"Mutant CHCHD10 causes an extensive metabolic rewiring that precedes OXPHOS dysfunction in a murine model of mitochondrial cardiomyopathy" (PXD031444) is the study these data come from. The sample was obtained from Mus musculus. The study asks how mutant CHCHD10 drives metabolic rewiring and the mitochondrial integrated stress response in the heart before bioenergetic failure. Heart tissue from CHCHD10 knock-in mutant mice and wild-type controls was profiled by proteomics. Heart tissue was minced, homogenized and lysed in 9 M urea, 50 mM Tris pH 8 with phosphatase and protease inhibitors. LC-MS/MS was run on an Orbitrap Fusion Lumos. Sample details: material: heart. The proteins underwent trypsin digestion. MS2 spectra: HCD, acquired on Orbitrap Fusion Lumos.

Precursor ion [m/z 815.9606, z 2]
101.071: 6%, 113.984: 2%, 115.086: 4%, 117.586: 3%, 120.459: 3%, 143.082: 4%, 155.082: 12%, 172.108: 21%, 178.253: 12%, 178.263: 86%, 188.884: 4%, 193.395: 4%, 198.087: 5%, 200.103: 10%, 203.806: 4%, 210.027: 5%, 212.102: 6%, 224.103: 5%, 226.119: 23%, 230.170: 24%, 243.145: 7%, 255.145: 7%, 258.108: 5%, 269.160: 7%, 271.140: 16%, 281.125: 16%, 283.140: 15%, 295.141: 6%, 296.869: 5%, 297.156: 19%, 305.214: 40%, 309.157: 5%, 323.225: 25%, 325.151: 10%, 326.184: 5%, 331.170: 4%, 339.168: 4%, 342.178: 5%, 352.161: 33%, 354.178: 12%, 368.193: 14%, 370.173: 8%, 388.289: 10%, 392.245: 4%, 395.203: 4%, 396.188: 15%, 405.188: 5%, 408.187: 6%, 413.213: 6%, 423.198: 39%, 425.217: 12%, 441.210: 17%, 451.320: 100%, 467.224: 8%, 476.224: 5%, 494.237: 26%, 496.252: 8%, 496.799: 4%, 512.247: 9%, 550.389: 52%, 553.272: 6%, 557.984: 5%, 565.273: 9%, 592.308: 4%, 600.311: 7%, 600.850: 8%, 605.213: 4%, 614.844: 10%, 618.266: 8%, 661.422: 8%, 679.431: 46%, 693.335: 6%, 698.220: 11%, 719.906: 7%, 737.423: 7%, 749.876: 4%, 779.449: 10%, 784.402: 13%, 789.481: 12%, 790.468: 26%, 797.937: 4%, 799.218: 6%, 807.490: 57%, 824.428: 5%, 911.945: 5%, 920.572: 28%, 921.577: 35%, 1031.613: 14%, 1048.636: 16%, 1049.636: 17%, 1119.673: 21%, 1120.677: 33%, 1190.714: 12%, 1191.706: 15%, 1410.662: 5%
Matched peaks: {"imm(Q)": 101.071, "internal-AA-CO": 115.086, "internal-AA": 143.082, "internal-GP": 155.082, "internal-AQ-CO": 172.108, "b3-H2O": 198.087, "internal-AQ": 200.103, "internal-GPG": 212.102, "internal-PGA": 226.119, "internal-QE": 258.108, "internal-AAQ": 271.140, "internal-GPGA": 283.140, "b4-H2O": 295.141, "internal-PGAA": 297.156, "intact tag": 305.214, "a5": 342.178, "b5-H2O": 352.161, "internal-PGAAA": 368.193, "b5": 370.173, "a6": 413.213, "b6-H2O": 423.198, "b6": 441.210, "y1": 451.320, "b7-H2O": 494.237, "internal-PGAAAQ": 496.252, "b7": 512.247, "y2": 550.389, "b8-H2O": 565.273, "y3-H2O": 661.422, "y3": 679.431, "b9-H2O": 693.335, "y4-H2O": 789.481, "y4-NH3": 790.468, "y4": 807.490, "b10": 824.428, "y5": 920.572, "y6-NH3": 1031.613, "y6": 1048.636, "y6 M+1": 1049.636, "y7": 1119.673, "y8": 1190.714}
Peptide: ASGPGAAAQIQEVK(tmtpro) - firm
Elemental formula: C64[13C]7H120N18[15N]2O23 | Precursor mass error: +3.4 ppm | Matched intensity: 59% | Bonds covered: 9 of 13 | Measured neutral mass: 1629.907 Da